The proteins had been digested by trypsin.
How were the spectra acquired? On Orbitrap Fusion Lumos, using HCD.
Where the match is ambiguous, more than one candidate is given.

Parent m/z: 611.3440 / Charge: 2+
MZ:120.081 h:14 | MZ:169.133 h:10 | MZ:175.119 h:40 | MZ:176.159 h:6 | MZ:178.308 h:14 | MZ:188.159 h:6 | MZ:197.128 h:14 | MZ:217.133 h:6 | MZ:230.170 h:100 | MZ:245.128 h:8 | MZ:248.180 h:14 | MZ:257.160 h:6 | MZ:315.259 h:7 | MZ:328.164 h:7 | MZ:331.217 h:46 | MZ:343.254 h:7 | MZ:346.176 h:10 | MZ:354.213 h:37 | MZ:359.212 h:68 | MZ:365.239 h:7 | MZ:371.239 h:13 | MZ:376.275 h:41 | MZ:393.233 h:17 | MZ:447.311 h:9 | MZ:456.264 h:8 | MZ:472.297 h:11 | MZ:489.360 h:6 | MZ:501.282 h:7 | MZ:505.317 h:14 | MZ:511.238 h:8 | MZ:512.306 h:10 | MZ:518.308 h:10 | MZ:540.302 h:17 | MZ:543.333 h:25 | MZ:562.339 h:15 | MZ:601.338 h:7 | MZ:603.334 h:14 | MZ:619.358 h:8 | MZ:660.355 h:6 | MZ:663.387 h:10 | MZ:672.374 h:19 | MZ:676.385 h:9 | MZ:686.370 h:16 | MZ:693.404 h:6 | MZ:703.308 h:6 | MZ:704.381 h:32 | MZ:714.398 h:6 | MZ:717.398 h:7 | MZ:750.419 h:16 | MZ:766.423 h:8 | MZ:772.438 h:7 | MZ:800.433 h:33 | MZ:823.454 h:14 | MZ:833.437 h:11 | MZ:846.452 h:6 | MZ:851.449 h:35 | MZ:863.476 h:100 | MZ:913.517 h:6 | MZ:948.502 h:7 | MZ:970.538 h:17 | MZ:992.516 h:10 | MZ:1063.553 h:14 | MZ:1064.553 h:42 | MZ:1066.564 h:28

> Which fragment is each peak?
* 230.170 = tag ion
* 863.476 = y7+
* 359.212 = b1+
* 331.217 = a1+
* 175.119 = y1+
* 354.213 = y3-NH3+
* 851.449 = b5+
* 704.381 = b4+
* 686.370 = b4-H2O+
* 823.454 = a5+
* 603.334 = b3+
* 120.081 = imm(F)
* 197.128 = int PV
* 371.239 = y3+
* 833.437 = b5-H2O+
* 169.133 = int PV-CO
* 346.176 = int PFT
* 518.308 = y4+
* 676.385 = a4+
* 245.128 = int PF
* 619.358 = y5+
* 766.423 = y6+
* 456.264 = b2+
* 328.164 = int PFT-H2O
* 948.502 = b6+
* 501.282 = y4-NH3+
* 257.160 = y2-NH3+
* 846.452 = y7-NH3+
* 217.133 = int PF-CO

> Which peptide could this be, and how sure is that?
#1 [+229.1629]-EPFTFPVR (0.99)

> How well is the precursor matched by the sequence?
The calculated m/z equals 611.3451; accordingly, the error equals -1.8 ppm.